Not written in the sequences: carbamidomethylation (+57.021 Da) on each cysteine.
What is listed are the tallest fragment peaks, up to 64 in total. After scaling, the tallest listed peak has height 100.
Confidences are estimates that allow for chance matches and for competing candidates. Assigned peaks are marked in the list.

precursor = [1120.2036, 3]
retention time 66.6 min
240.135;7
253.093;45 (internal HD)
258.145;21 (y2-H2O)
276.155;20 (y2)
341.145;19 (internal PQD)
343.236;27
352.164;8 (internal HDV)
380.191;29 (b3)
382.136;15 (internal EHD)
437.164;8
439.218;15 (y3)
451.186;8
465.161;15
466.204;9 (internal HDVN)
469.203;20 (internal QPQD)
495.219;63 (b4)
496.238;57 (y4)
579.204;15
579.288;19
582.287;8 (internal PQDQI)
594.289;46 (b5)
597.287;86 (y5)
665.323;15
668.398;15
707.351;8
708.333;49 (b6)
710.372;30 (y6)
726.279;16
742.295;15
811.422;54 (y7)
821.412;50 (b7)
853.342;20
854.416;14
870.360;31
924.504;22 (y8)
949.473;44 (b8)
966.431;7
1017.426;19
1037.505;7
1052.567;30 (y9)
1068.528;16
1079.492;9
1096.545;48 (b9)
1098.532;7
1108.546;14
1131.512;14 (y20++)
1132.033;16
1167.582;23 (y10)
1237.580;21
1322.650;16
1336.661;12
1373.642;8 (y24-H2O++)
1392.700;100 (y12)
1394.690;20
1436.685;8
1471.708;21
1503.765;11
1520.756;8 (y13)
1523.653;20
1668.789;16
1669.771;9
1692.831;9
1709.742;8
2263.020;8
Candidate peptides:
- LEHDVNIQFPDKDDGNQPQDQITITGYEK with an M+1 precursor (confidence 0.75)
- LEHDVNIQFPDKDDGN(deam)QPQDQITITGYEK (confidence 0.10)
Deamidation and a 13C precursor both add about 1 Da.
Species: Homo sapiens

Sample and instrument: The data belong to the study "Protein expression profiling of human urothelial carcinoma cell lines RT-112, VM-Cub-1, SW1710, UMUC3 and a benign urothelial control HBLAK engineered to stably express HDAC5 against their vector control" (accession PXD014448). This one is from Homo sapiens. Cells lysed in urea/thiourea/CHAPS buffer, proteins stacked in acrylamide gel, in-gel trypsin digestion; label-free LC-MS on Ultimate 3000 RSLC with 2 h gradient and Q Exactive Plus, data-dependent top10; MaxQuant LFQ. The digesting enzyme was trypsin. These are HCD spectra.